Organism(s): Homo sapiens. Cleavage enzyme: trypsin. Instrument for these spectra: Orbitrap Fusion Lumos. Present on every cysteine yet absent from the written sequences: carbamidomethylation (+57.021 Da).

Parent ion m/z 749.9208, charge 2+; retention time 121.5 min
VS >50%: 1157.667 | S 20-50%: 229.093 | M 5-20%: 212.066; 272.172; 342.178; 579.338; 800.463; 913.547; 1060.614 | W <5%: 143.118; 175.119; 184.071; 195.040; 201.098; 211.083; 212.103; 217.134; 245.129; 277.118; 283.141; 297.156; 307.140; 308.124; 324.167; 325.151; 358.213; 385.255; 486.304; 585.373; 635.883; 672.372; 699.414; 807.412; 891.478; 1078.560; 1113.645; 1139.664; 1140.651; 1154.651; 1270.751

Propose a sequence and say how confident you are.
NNLPFLTNVTLPR, probability 99%

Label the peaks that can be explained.
1157.667  y10
229.093  b2
342.178  b3
800.463  y7
212.066  b2-NH3
913.547  y8
1060.614  y9
272.172  y2
579.338  y10^2
699.414  y6
325.151  b3-NH3
486.304  y4
245.129  internal PF
1270.751  y11
217.134  internal PF-CO
201.098  a2
385.255  y3
358.213  internal LPF
1140.651  y10-NH3
585.373  y5
324.167  b3-H2O
672.372  internal PFLTNV
635.883  y11^2
1139.664  y10-H2O
211.083  b2-H2O
175.119  y1